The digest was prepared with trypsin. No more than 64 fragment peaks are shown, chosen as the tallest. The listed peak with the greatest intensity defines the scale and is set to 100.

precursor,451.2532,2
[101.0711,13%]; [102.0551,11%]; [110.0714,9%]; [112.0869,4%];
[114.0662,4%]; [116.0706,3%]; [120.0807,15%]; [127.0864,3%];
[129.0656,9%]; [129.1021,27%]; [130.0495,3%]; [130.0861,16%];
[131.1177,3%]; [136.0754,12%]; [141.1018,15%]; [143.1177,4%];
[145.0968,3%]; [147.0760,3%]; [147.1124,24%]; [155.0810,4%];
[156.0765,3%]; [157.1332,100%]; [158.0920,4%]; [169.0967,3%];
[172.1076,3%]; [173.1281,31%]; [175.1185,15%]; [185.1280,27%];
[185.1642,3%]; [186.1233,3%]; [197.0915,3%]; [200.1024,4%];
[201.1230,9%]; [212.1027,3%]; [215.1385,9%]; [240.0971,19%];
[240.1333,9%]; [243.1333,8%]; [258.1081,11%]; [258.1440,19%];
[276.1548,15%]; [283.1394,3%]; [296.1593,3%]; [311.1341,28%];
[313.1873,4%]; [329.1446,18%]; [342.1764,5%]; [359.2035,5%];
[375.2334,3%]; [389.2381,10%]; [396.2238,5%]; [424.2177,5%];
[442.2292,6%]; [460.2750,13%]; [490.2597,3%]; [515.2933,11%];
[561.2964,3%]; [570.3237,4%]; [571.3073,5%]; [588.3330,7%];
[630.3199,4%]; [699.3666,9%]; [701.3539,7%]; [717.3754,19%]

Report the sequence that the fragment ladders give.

The precursor, m/z 451.2532 with charge state 2+, has neutral mass 900.492 Da.

y ladder, starting at 19.018 for water plus a proton, read from the C-terminus:
y1 147.1124: +128.0946 = K
y2 276.1548: +129.0424 = E
y3 389.2381: +113.0833 = L/I
y4 460.2750: +71.0369 = A
y5 588.3330: +128.0580 = Q
y6 717.3754: +129.0424 = E
Intact peptide (MH+) less the final y ion: 184.12 = a mass that would fit A + L/I

Starting from a proton (1.007), the b series reads from the N-terminus:
b2 185.1280: +184.1207 = a mass that would fit A + L/I
b4 442.2292: +257.1012 = a mass that would fit A + W, or C(+57.02) + P, or E + Q

Reading, N- to C-terminus: [184.1207]EQALEK (unresolved stretches are given as masses). I and L are not distinguished.

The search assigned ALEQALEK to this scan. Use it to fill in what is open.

AL weighs 184.121, for the gap of 184.1207.
Its calculated mass is 900.492 Da, and the precursor gives 900.492.

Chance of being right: 0.99
What each peak is:
101.0711: imm. Q
102.0551: imm. E
129.1021: y1-H2O
130.0861: y1-NH3
147.1124: y1
157.1332: a2
172.1076: internal-QA-CO
185.1280: b2
200.1024: internal-QA
215.1385: internal-LE-CO
240.0971: internal-EQ-H2O
243.1333: internal-LE
258.1081: internal-EQ
258.1440: y2-H2O
276.1548: y2
296.1593: b3-H2O
311.1341: internal-EQA-H2O
313.1873: internal-QAL
329.1446: internal-EQA
389.2381: y3
424.2177: b4-H2O
442.2292: b4
460.2750: y4
570.3237: y5-H2O
571.3073: y5-NH3
588.3330: y5
699.3666: y6-H2O
717.3754: y6